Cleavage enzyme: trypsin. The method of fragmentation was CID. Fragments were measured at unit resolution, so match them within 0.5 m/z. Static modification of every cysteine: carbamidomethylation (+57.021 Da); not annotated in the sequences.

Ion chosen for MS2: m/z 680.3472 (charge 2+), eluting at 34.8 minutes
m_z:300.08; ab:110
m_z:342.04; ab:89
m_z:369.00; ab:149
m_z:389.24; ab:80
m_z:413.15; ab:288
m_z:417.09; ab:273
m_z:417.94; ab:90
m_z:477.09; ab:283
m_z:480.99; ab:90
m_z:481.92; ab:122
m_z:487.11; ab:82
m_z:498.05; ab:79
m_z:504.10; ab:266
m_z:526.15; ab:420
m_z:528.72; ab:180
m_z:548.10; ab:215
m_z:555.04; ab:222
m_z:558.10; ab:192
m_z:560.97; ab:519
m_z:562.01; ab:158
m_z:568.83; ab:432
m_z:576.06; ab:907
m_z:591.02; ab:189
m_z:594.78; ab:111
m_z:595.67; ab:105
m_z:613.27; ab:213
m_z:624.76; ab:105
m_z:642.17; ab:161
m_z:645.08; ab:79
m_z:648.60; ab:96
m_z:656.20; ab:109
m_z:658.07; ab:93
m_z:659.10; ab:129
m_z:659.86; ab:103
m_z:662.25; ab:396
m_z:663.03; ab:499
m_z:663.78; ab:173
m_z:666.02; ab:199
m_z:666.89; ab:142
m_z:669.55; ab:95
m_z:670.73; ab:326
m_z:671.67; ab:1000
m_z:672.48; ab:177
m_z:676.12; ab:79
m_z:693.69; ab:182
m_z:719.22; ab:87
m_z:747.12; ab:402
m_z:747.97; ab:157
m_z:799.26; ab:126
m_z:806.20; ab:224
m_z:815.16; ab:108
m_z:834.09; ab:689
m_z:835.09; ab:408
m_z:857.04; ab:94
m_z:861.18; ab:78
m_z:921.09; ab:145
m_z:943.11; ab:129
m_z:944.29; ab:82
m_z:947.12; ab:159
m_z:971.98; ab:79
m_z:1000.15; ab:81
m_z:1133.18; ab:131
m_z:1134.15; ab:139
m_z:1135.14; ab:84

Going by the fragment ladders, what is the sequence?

Precursor neutral mass is 1358.680 Da (m/z 680.3472, charge state 2+).

From a start of water plus a proton (19.018), the y ions read from the C-terminal end:
y? 417.09: +398.07 = a gap, not read here
y? 504.10: +87.01 = S
y? 560.97: +56.87 = G
y? 676.12: +115.15 = D
y? 747.12: +71.00 = A
y? 834.09: +86.97 = S
y? 947.12: +113.03 = L/I
y? 1133.18: +186.06 = possibly W, or A + D, or E + G, or S + V
What is left from the last y ion to MH+: 226.51 = possibly E + P, or L/I + L/I

Starting from a proton (1.007), the b series reads from the N-terminus:
b? 342.04: +341.03 = a gap, not read here
b? 413.15: +71.11 = A
b? 526.15: +113.00 = L/I
b? 613.27: +87.12 = S
b? 799.26: +185.99 = possibly W, or A + D, or E + G, or S + V

Given the precursor mass, the b ion at 342.04 and the y ion at 1133.18 break bonds that are 114.53 apart: D

That gives (226.51 Da)DALSADGS(398.07 Da); these steps do not settle the rest. Read L as L or I.

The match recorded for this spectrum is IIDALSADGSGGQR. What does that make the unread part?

226.51 Da is II, whose residues add up to 226.168.
398.07 Da is GGQR, whose residues add up to 398.203.
Peptide mass: 1358.679 Da (calculated).

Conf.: almost certain
Marked peaks: 342.04 [b3], 413.15 [b4], 417.09 [y4], 417.94 [y4 isotope], 487.11 [y5-NH3], 498.05 [a5], 504.10 [y5], 526.15 [b5], 560.97 [y6], 562.01 [y6 isotope], 613.27 [b6], 659.10 [y7-NH3], 671.67 [precursor-H2O^2+], 676.12 [y7], 747.12 [y8], 747.97 [y8 isotope], 799.26 [b8], 834.09 [y9], 835.09 [y9 isotope], 947.12 [y10], 1133.18 [y12]